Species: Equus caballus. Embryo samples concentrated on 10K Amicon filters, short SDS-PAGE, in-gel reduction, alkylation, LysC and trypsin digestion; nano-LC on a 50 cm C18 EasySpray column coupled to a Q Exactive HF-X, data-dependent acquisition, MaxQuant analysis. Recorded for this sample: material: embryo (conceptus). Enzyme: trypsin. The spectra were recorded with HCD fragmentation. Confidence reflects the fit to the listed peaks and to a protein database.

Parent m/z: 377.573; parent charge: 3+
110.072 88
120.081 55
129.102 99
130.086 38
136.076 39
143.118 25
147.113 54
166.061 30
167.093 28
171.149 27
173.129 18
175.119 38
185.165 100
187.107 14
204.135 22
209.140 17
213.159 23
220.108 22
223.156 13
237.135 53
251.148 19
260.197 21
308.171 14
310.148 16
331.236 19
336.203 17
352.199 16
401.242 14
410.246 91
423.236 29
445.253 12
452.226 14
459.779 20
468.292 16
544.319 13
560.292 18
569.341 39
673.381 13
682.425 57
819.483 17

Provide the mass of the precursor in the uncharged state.
Neutral mass: 1129.697 Da; formula: (m/z − 1.00728) × 3.

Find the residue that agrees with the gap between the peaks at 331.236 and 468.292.
A residue mass of 137.059, that of histidine (H), matches the observed gap of 137.056.

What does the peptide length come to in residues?
The peptide has 10 residues.

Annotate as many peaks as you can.
| m/z | ion |
|---|---|
| 185.17 | a2 |
| 129.10 | y1-H2O |
| 410.25 | y7^2+ |
| 110.07 | immonium H |
| 682.43 | y6 |
| 147.11 | y1 |
| 237.14 | int(VH) |
| 569.34 | y5 |
| 130.09 | y1-NH3 |
| 423.24 | int(LTHA) |
| 213.16 | b2 |
| 260.20 | y2 |
| 459.78 | y8^2+ |
| 251.15 | int(HL) |
| 331.24 | y3 |
| 819.48 | y7 |
| 209.14 | int(VH-CO) |
| 336.20 | int(VVH) |
| 352.20 | int(HLT) |
| 468.29 | y4 |
| 310.15 | int(THA) |
| 401.24 | y7-H2O^2+ |
| 223.16 | int(HL-CO) |

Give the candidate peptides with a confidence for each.
LVVHLTHALK (prob. 0.99)

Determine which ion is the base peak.
m/z 185.165 is labelled a2, which refers to the first 2 residues (LV), charge 1+, minus CO.

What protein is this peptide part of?
Acetyl-CoA acetyltransferase, mitochondrial (ACAT1, F7CE45), residues 394 to 403; number of other genes with the same peptide: 1.

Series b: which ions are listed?
b2.